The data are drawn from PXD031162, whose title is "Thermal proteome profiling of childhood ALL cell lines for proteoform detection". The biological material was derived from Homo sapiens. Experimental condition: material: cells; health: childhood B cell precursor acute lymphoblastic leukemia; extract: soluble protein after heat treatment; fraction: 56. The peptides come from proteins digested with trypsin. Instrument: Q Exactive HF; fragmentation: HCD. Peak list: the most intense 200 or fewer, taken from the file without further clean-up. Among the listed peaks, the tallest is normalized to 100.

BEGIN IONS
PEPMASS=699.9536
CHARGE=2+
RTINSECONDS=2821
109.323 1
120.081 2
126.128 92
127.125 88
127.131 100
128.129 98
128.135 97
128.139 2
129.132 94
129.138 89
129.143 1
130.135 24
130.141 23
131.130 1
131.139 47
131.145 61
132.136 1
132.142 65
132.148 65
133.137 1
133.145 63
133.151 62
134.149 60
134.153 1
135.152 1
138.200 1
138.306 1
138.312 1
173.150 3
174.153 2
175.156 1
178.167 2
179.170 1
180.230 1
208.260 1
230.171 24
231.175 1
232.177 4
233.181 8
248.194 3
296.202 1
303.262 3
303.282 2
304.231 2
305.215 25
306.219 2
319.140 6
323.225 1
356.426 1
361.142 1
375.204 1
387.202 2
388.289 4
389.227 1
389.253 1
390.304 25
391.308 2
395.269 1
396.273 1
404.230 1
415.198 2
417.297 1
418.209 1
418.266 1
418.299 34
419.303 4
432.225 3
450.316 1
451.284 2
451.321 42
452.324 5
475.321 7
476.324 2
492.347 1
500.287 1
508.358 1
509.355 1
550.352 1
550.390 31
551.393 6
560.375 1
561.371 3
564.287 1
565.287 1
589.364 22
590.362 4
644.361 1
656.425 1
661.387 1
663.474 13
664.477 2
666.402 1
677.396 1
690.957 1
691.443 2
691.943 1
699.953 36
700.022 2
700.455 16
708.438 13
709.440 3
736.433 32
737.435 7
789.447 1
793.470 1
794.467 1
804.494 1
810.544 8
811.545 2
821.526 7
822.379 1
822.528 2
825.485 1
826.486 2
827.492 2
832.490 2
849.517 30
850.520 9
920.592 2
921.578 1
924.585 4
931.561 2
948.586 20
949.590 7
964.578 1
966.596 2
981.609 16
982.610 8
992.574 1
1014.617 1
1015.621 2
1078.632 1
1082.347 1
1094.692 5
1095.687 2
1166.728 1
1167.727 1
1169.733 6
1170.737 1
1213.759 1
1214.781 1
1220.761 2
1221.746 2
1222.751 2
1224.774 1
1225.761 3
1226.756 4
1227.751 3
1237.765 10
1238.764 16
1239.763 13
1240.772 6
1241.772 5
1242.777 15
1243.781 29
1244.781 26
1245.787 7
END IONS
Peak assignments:
ion	m/z
y1 +K(+304.21)	451.321
y2 +V	550.390
y3 +I	663.474
y4 +F	810.544
y5 +N	924.585
y6 +G	981.609
b1 +(+304.21)-I	418.299
b2 +G	475.321
b3 +N	589.364
b4 +F	736.433
b5 +I	849.517
b6 +V	948.586
y6-NH3	964.578
b5-NH3	832.490
b6-NH3	931.561
a1	390.304
a3	561.371
a4	708.438
a5	821.526
a6	920.592
parent-NH3++	691.443
parent++	699.953
internal-GNF	319.140
internal-NFI	375.204
internal-GNFI	432.225
Imm-F	120.081
whole tag	305.215
reporter ion	126.128
reporter ion	127.125
reporter ion	127.131
reporter ion	128.129
reporter ion	128.135
reporter ion	128.139
reporter ion	129.132
reporter ion	129.138
reporter ion	129.143
reporter ion	130.135
reporter ion	130.141
reporter ion	131.130
reporter ion	131.139
reporter ion	131.145
reporter ion	132.136
reporter ion	132.142
reporter ion	132.148
reporter ion	133.137
reporter ion	133.145
reporter ion	133.151
reporter ion	134.149
reporter ion	134.153
reporter ion	135.152
whole tag isotope	306.219
a1 isotope	391.308
b1 isotope	419.303
y1 isotope	452.324
b2 isotope	476.324
y2 isotope	551.393
b3 isotope	590.362
y3 isotope	664.477
parent-NH3++ isotope	691.943
parent++ isotope	700.455
a4 isotope	709.440
b4 isotope	737.435
y4 isotope	811.545
a5 isotope	822.528
b5 isotope	850.520
b6 isotope	949.590
y6 isotope	982.610
Peptide call: (+304.21)-IGNFIVK(+304.21), firm, 99%
Chemical formula: C54[13C]14H113N11[15N]4O15
Monoisotopic mass: 1397.8892 Da
Precursor error: +2.5 ppm
Bonds covered: 6 of 6
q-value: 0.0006
From protein: Sorbitol dehydrogenase (SORD, Q00796)
Position in protein: 57-63
Protein's organism: Homo sapiens
Precursor neutral mass: 1397.893 Da
Order not fixed by the main ion series: none